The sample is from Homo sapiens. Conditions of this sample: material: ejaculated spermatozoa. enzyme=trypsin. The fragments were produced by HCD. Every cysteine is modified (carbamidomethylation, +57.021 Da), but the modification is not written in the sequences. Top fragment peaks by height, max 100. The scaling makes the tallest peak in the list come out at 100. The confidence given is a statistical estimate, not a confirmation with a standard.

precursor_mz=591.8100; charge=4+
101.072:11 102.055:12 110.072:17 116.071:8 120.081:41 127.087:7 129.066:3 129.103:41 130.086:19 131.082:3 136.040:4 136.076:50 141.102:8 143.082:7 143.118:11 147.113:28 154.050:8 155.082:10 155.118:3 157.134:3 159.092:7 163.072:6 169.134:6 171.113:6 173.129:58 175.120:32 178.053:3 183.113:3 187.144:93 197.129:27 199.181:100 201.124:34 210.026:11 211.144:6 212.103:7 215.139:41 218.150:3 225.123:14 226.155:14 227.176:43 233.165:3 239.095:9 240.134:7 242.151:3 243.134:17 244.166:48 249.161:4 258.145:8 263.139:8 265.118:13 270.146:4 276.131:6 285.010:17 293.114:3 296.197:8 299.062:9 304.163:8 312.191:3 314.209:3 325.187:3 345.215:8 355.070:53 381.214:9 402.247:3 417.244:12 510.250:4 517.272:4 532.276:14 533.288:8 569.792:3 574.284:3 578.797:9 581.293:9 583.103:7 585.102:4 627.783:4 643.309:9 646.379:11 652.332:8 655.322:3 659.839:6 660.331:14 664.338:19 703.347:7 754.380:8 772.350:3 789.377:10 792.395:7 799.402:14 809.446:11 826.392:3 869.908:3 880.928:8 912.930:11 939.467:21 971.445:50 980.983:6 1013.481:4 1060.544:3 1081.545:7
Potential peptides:
* LLISLSSAM(+15.99)DKENHYLSTTPK | high
Elemental formula: C103H170N26O35S
Share of listed intensity explained: 32%
Bonds covered: 9 of 20
Species: Homo sapiens
Fragment matches: a2 (199.181), immonium Y (136.076), y2 (244.166), b2 (227.176), y1-H2O (129.103), y1 (147.113), y1-NH3 (130.086), immonium H (110.072), y2-H2O (226.155), immonium E (102.055), y7 (809.446), y16(2+) (912.930), y6 (646.379), y16-CH4SO(2+) (880.928), y5 (533.288), int(LIS-H2O) (296.197), y5-H2O(2+) (258.145), y3 (345.215), int(LIS) (314.209), y9 (1060.544)